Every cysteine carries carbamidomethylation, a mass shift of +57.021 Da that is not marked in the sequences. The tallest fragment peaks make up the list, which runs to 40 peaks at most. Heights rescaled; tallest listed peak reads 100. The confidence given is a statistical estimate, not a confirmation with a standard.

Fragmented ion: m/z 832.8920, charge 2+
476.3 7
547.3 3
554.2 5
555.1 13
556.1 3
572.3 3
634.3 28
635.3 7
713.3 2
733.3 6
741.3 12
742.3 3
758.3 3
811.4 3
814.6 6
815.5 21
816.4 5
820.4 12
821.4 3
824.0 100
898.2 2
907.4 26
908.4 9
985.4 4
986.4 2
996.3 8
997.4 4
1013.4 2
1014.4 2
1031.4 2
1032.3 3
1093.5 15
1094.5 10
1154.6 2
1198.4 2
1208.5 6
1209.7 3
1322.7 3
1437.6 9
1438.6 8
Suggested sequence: QVDNDWSSVSASLEK
Assignment confidence: 0.99
Mods: none
Calculated monoisotopic mass: 1663.7689 Da
Explained intensity: 82%
Bonds covered: 10 of 14
Residues the ladder does not order: Q1-V2, S12-K15
Fragment assignments:
ion	m/z
y4	476.3
y5	547.3
b5-18	554.2
b5-17	555.1
b5-17 isotope	556.1
b5	572.3
y6	634.3
y6 isotope	635.3
y7	733.3
b6-17	741.3
b6-17 isotope	742.3
b6	758.3
y8	820.4
y8 isotope	821.4
precursor-18^2+	824.0
y9	907.4
y9 isotope	908.4
b9-18	1013.4
b9	1031.4
y10	1093.5
y10 isotope	1094.5
y11	1208.5
y11 isotope	1209.7
y12	1322.7
y13	1437.6
y13 isotope	1438.6

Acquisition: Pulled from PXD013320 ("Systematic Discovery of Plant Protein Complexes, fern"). The sample material stems from Ceratopteris richardii. Conditions of this sample: run type: fraction series; material: frond extract; extract: native extract, size exclusion chromatography. Digest: trypsin. The instrument used was Orbitrap Fusion. The fragment scans are low resolution (about ±0.5 m/z).